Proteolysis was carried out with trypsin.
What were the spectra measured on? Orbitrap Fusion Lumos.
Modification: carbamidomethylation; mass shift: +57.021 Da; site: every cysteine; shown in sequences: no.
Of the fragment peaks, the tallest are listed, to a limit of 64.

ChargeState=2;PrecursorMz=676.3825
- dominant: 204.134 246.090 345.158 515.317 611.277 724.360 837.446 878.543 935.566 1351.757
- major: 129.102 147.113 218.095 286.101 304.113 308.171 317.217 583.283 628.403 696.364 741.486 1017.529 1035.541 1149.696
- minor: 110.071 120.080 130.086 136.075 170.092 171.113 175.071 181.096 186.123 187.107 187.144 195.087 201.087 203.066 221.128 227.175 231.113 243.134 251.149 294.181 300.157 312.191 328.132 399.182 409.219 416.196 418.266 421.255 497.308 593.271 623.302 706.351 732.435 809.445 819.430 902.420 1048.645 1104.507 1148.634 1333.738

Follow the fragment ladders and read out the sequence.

The precursor appears at m/z 676.3825 with charge 2+; its neutral mass is 1350.750 Da.

Take water plus a proton (19.018) as the start and read the y series from the C-terminus:
y1 147.113: +128.095 = K
y2 204.134: +57.021 = G
y3 317.217: +113.083 = L/I
y4 418.266: +101.049 = T
y5 515.317: +97.051 = P
y6 628.403: +113.086 = L/I
y7 741.486: +113.083 = L/I
y8 878.543: +137.057 = H
y9 935.566: +57.023 = G
y10 1048.645: +113.079 = L/I
y11 1149.696: +101.051 = T
Taking the last y ion from MH+ leaves 202.06 = a gap that may be A + M, or D + S (this step gives no order)

Start at 1.007 (a proton) and follow the b series from the N-terminus:
b2 203.066: +202.059 = a gap that may be A + M, or D + S (this step gives no order)
b3 304.113: +101.047 = T
b(n) 611.277: +307.164 = a stretch of undetermined residues
b(n) 724.360: +113.083 = L/I
b(n) 837.446: +113.086 = L/I
b(n) 1035.541: +198.095 = a gap that may be P + T (this step gives no order)
b(n) 1148.634: +113.093 = L/I
Subtract the last b ion from the whole peptide (MH+, less water): 185.11 = a gap that may be G + K (this step gives no order)

What the steps support is (202.059 Da)TLGHLLPTLGK; they leave the rest open. Mass does not tell L from I, so L stands for either.

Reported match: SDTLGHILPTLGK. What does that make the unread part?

Gap 202.059 -> SD (202.059)
Total: 1350.751 Da calculated, 1350.750 Da from the precursor.

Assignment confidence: confident, 99%
Marked peaks: 110.07 [imm. H], 129.10 [y1-H2O], 130.09 [y1-NH3], 147.11 [y1], 171.11 [int(LG)], 175.07 [a2], 186.12 [y2-H2O], 187.11 [y2-NH3], 195.09 [int(GH)], 203.07 [b2], 204.13 [y2], 227.18 [int(IL)], 251.15 [int(HI)], 286.10 [b3-H2O], 294.18 [int(LPT-H2O)], 304.11 [b3], 308.17 [int(LGH)], 312.19 [int(LPT)], 317.22 [y3], 399.18 [b4-H2O], 409.22 [int(TLGH)], 418.27 [y4], 421.26 [int(LGHI)], 497.31 [y5-H2O], 515.32 [y5], 583.28 [a6], 593.27 [b6-H2O], 611.28 [b6], 628.40 [y6], 696.36 [a7], 706.35 [b7-H2O], 724.36 [b7], 741.49 [y7], 809.45 [a8], 819.43 [b8-H2O], 837.45 [b8], 878.54 [y8], 935.57 [y9], 1017.53 [b10-H2O], 1035.54 [b10], 1048.65 [y10], 1148.63 [b11], 1149.70 [y11], 1351.76 [p]